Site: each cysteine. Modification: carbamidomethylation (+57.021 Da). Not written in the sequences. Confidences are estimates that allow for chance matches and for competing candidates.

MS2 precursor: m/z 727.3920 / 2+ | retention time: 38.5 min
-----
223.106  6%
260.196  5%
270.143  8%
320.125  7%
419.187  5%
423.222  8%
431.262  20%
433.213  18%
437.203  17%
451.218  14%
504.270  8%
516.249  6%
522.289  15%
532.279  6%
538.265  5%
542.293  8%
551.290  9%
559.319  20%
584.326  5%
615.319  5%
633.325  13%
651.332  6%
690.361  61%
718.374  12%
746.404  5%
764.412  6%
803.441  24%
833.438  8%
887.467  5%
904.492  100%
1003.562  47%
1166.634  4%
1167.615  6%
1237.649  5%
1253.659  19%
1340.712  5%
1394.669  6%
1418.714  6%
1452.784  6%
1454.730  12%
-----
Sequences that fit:
  LSSYVTLMQGNIK, probability 99%
PTMs: none; Monoisotopic mass: 1452.7647 Da; Mass error: +3.3 ppm; Intensity explained: 77%; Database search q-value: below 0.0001; Species: Flavobacterium johnsoniae; Residues the ladder does not order: L1-S2, G10-N11, I12-K13
Assignments: 260.196 y2, 270.143 b3-H2O, 423.222 a4, 431.262 y4, 433.213 b4-H2O, 437.203 internal SSYV, 451.218 b4, 532.279 b5-H2O, 542.293 y5-NH3, 559.319 y5, 633.325 b6-H2O, 651.332 b6, 690.361 y6, 718.374 prec-H2O^2, 746.404 b7-H2O, 764.412 b7, 803.441 y7, 887.467 y8-NH3, 904.492 y8, 1003.562 y9, 1166.634 y10, 1253.659 y11

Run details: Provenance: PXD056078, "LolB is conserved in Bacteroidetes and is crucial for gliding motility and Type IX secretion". Derived from Flavobacterium johnsoniae. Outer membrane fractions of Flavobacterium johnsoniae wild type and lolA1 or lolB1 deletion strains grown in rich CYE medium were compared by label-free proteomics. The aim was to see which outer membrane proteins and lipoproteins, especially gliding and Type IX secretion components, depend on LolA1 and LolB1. Protein digestion was performed with trypsin. The instrument in this experiment was timsTOF Pro.